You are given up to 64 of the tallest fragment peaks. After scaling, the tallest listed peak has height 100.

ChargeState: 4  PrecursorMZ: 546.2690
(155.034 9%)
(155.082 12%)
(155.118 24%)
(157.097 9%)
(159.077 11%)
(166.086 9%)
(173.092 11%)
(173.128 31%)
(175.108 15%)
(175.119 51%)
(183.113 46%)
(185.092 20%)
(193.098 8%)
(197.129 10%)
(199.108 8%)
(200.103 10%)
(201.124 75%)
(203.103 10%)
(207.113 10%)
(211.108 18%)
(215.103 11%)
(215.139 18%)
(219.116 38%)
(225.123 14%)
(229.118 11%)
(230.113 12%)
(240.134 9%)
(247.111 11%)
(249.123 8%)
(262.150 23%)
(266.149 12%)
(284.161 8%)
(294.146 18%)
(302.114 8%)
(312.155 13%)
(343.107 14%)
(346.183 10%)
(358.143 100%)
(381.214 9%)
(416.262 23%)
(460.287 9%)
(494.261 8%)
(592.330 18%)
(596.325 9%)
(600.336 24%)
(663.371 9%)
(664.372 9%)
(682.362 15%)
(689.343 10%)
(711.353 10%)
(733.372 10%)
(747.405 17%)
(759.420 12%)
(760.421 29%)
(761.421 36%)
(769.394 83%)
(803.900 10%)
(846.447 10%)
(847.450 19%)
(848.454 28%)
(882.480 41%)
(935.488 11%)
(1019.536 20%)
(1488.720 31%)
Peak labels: 175.119 = y_1 | 416.262 = y_3 | 682.362 = y_5 | 769.394 = y_6 | 882.480 = y_7 | 1019.536 = y_8 | 689.343 = y_11^2 | 803.900 = y_13^2 | 229.118 = b_2 | 1488.720 = y_12-NH3 | 211.108 = b_2-H2O | 312.155 = b_3-CH4SO | 358.143 = b_3-H2O | 201.124 = a_2
Candidate peptides:
* EVM(ox)VTTQEQTHISHEQIR	99%
Mods: oxidation on M3 | Monoisotopic mass: 2181.0484 Da | Mass error: -0.7 ppm | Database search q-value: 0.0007 | Species: Mus musculus | Precursor neutral mass: 2181.047 Da | Stretches of unproven order: E1-V2, M3-T5, T6-Q7, E8-T10, H14-E15, Q16-I17

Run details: Species listed for the study: Homo sapiens and Mus musculus. C2 myotube lysate incubated with Ni-NTA beads carrying His-tagged FLNc d1-3 or d18-21; elution in Laemmli buffer, SDS-PAGE, one band per lane, in-gel tryptic digest; nano-LC (µPAC C18, 1 h gradient) on Q Exactive Plus, HCD. Recorded for this sample: strain: C2 myotubes; material: myotube lysate pull-down eluate (gel band). Proteins were digested with trypsin. Fragment m/z values are singly charged equivalents where a charge could be assigned, and as recorded otherwise.